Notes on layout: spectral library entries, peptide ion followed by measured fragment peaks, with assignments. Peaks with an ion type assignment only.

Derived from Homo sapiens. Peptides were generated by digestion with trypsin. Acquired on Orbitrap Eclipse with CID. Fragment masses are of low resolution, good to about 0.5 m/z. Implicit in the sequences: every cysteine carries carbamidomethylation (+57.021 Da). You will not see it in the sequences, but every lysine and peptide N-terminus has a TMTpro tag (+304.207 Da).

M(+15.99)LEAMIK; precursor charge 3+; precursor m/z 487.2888
282.72=14.75%(y2(2+)) 374.23=5.55%(b4-H2O(2+)) 451.31=100.00%(y1)
505.21=50.93%(b6(2+) or y6(2+)) 564.40=46.22%(y2) 565.37=7.29%(b2)
678.35=5.27%(y3-NH3) 679.46=1.43%(y3-NH3 isotope) 747.38=15.92%(b4-H2O)
748.35=3.51%(b4-H2O isotope) 765.43=18.30%(b4) 896.48=34.89%(b5)
897.47=9.70%(b5 isotope)
Certainty: confident, 99%

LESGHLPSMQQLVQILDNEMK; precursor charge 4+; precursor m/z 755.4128
451.31=40.10%(y1) 452.35=9.89%(y1 isotope) 582.38=28.28%(y2)
583.42=9.60%(y2 isotope) 711.31=4.78%(y3) 813.50=100.00%(b12(2+))
825.43=7.79%(y4) 863.25=24.17%(b13(2+)) 927.25=17.03%(b14(2+))
941.62=4.39%(b6) 983.96=19.80%(b15(2+))
Certainty: confident, 99%

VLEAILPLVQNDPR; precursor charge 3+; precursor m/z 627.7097
272.18=26.05%(y2) 415.82=74.46%(b5(2+)) 469.87=68.41%(y8(2+))
501.21=9.92%(y4) 517.41=13.98%(b2) 521.08=18.68%(b7(2+))
526.42=18.01%(y9(2+)) 577.55=59.18%(b8(2+)) 717.45=29.44%(b4)
728.38=12.78%(y6) 748.08=8.86%(b11(2+)) 796.78=7.99%(b12-H2O(2+))
805.56=7.77%(b12(2+)) 830.57=48.61%(b5) 831.55=10.49%(b5 isotope)
921.49=21.40%(y8-NH3) 938.54=100.00%(y8) 939.53=32.52%(y8 isotope)
943.63=73.39%(b6) 944.59=18.87%(b6 isotope)
Certainty: confident, 99%

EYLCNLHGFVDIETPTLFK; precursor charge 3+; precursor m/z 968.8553
451.30=19.37%(y1) 598.41=26.25%(y2) 617.79=11.13%(b7(2+))
646.47=22.66%(b8(2+)) 710.51=8.39%(b3) 711.49=13.16%(y3)
719.97=38.94%(b9(2+)) 769.55=43.19%(b10(2+)) 812.56=7.89%(y4)
826.83=65.38%(b11(2+)) 883.60=54.10%(b12(2+)) 891.59=8.43%(y5-H2O)
904.41=9.09%(y13(2+)) 909.59=100.00%(y5) 910.59=22.34%(y5 isotope)
948.16=42.90%(b13(2+)) 989.64=56.40%(b14-H2O(2+)) 998.63=61.62%(b14(2+))
1010.66=28.96%(y6) 1011.69=16.17%(y6 isotope) 1097.66=30.57%(b16(2+) or b6)
1121.70=11.85%(y7-H2O) 1139.70=30.37%(y7) 1140.65=13.84%(y7 isotope)
1145.29=19.19%(b17-H2O(2+)) 1234.68=13.96%(b7) 1252.71=17.65%(y8)
1367.74=22.42%(y9) 1670.93=8.77%(y12)
Certainty: confident, 99%